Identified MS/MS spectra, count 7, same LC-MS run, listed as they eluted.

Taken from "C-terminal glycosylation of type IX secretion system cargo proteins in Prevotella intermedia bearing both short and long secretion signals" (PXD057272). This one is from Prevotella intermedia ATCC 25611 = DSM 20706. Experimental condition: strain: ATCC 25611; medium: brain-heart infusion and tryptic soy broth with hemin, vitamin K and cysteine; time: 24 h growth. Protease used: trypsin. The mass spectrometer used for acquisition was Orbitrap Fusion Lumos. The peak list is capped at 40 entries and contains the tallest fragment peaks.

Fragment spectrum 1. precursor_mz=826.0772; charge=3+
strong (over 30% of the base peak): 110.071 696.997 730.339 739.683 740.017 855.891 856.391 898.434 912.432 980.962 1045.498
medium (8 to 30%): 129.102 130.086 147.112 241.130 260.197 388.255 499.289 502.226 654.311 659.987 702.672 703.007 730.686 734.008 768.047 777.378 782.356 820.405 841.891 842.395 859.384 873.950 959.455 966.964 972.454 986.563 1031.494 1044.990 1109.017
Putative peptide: TREDLDEQQREYFLHQQIK (0.99)
Identified fragments: b14++ = 912.432 | b15++ = 980.962 | b6 = 730.339 | immonium H = 110.071 | b13++ 13C = 856.391 | b13++ = 855.891 | b16++ 13C = 1045.498 | b4 = 502.226 | prec-NH3+++ = 820.405 | b16++ = 1044.990 | y1-H2O = 129.102 | y1 = 147.112 | b12++ = 782.356 | y2 = 260.197 | b17++ = 1109.017 | y13++ = 873.950 | b2-NH3 = 241.130 | y3 = 388.255 | y4-NH3 = 499.289 | b7 = 859.384 | y1-NH3 = 130.086 | b15-NH3++ = 972.454

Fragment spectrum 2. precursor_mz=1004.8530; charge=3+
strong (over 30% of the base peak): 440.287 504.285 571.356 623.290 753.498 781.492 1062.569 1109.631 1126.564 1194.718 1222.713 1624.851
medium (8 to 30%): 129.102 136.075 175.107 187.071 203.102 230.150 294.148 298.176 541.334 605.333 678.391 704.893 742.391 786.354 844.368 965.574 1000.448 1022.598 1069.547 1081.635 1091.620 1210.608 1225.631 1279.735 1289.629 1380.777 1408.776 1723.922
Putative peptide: TTIVRPIPSGSLGETDVYGAQQHTPLM(ox)K (0.99)
Identified fragments: b7 = 781.492 | y4 = 504.285 | b16 = 1624.851 | b11 = 1109.631 | b12 = 1222.713 | y4-CH4SO = 440.287 | y10-CH4SO = 1062.569 | b5 = 571.356 | a7 = 753.498 | a12 = 1194.718 | y10 = 1126.564 | b14 = 1408.776 | y11 = 1289.629 | b13 = 1279.735 | y2 = 294.148 | y11-CH4SO = 1225.631 | immonium Y = 136.075 | y5 = 605.333 | b11-H2O = 1091.620 | b10 = 1022.598 | int. GE = 187.071 | b17 = 1723.922 | y2-CH4SO = 230.150 | b9 = 965.574 | y5-CH4SO = 541.334 | y6 = 742.391 | b3-H2O = 298.176 | a11 = 1081.635 | b14++ = 704.893 | b2 = 203.102 | y1-H2O = 129.102 | a2 = 175.107 | y6-CH4SO = 678.391 | a14 = 1380.777 | y9 = 1069.547

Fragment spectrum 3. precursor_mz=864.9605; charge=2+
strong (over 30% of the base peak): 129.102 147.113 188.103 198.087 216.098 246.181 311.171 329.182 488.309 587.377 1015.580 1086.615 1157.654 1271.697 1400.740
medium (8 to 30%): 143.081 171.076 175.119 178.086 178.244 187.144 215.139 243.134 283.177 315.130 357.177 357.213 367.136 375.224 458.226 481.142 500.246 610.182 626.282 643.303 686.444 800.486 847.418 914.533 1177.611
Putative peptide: NTIENAATNNVVLEVK (0.99)
Identified fragments: b2 = 216.098 | b2-H2O = 198.087 | y10 = 1086.615 | b3-H2O = 311.171 | y4 = 488.309 | y2 = 246.181 | y5 = 587.377 | a2 = 188.103 | y9 = 1015.580 | y1-H2O = 129.102 | y12 = 1271.697 | y13 = 1400.740 | b3 = 329.182 | y1 = 147.113 | y11 = 1157.654 | y3 = 375.224 | int. IE = 243.134 | y3-H2O = 357.213 | int. TI = 215.139 | y8 = 914.533 | b6-NH3 = 626.282 | int. IEN = 357.177 | int. ENA = 315.130 | int. AA = 143.081 | b4 = 458.226 | b6 = 643.303 | y6 = 686.444 | int. TI-CO = 187.144 | y7 = 800.486

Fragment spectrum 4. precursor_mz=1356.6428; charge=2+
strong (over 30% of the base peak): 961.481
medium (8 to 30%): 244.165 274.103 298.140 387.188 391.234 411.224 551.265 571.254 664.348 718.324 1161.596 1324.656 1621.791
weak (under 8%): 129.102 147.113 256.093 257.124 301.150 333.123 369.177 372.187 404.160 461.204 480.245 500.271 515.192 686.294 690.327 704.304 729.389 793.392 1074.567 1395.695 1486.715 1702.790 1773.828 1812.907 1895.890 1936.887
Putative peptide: DGTLIYLYATDKEEQYSYIEAAR (0.90)
Identified fragments: b4 = 387.188 | b3 = 274.103 | b4-H2O = 369.177 | y15 = 1773.828 | y12 = 1486.715 | y14 = 1702.790 | y16 = 1936.887 | b5 = 500.271 | b3-H2O = 256.093
Likely also present: TAQAGQM(ox)LGDTPEAYSIPAEIC(cam)FPK (2+), giving y1 = 147.113 | y2 = 244.165 | b3 = 301.150 | b4 = 372.187 | y3 = 391.234 | y4 = 551.265 | y5 = 664.348 | b7 = 704.304 | y6 = 793.392 | y8 = 961.481 | y9 = 1074.567 | y10 = 1161.596 | y11 = 1324.656 | y12 = 1395.695 | y14 = 1621.791

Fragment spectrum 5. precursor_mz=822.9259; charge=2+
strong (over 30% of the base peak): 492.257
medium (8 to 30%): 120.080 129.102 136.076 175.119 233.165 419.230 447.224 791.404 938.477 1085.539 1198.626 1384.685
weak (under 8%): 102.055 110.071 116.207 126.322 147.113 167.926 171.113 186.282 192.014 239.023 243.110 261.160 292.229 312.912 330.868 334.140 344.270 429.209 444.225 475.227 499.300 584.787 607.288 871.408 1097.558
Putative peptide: IFGELFFAIDPGYR (0.99)
Identified fragments: y4 = 492.257 | a2 = 233.165 | immonium F = 120.080 | y9 = 1085.539 | y1 = 175.119 | y7 = 791.404 | y8 = 938.477 | b4 = 447.224 | y12 = 1384.685 | immonium Y = 136.076 | a4 = 419.230 | y10 = 1198.626 | int. FGE = 334.140 | b2 = 261.160 | b4-H2O = 429.209 | y5 = 607.288 | y4-NH3 = 475.227 | immonium E = 102.055

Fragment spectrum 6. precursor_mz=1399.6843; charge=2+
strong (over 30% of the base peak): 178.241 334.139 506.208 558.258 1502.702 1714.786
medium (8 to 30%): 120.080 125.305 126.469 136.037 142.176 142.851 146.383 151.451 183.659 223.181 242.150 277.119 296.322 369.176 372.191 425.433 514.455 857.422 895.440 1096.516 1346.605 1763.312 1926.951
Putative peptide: QLFEGLWPLPDGVSYNSYLIDDEK (0.90)
Identified fragments: y15 = 1714.786 | b5-NH3 = 558.258 | int. FEG = 334.139 | y13 = 1502.702 | y4 = 506.208 | immonium F = 120.080 | y9 = 1096.516 | b3-NH3 = 372.191 | b2 = 242.150 | y11 = 1346.605 | int. PDGV = 369.176 | b7-NH3 = 857.422 | int. FE = 277.119 | y7 = 895.440

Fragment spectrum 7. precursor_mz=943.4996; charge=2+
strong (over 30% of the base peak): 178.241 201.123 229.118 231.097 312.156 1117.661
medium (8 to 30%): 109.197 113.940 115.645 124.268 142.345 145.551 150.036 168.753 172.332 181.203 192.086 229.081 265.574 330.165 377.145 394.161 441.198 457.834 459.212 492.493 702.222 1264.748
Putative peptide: DITEYFPSAILQYVVK (0.90)
Identified fragments: y10 = 1117.661 | a2 = 201.123 | b3-H2O = 312.156 | b2 = 229.118 | int. TE = 231.097 | b4-H2O = 441.198 | b4 = 459.212 | int. TEY = 394.161 | y11 = 1264.748 | b3 = 330.165